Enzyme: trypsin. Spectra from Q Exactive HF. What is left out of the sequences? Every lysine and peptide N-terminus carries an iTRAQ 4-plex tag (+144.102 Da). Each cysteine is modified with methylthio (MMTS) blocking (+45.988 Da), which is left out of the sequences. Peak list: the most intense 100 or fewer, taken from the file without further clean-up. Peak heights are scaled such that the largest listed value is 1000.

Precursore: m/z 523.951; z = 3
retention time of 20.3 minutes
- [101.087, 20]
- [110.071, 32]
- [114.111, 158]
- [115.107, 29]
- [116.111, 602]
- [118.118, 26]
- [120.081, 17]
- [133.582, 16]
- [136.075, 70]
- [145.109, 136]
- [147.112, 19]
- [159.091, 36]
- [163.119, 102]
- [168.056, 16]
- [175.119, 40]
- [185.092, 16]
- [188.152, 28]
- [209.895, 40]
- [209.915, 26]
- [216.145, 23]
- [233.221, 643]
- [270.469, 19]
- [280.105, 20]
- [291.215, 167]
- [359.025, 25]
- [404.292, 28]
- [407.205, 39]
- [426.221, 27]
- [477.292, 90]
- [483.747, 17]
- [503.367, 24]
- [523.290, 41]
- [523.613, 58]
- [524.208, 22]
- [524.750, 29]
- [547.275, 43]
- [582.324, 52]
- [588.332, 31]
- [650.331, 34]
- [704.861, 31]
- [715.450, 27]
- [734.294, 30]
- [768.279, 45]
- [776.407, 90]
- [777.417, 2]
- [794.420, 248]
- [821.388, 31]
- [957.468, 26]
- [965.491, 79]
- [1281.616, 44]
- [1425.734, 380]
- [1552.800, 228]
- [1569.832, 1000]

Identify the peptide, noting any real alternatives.
FDKDGNQWK [99%]

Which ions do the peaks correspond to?
114.111: reporter
115.107: reporter
116.111: reporter
120.081: Imm-F
145.109: cleaved tag
159.091: Imm-W
291.215: y1
407.205: b2
426.221: b5^2+
477.292: y2
547.275: b7^2+
582.324: y7^2+
588.332: y3-NH3
776.407: y5
777.417: y5 M+1
794.420: b4
965.491: b6
1569.832: precursor

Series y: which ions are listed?
y1, y2, y5 and y7.

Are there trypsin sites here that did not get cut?
1, located after K3.

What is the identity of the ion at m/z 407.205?
m/z 407.205 is due to b2, that is, the first 2 residues (FD), charge 1+.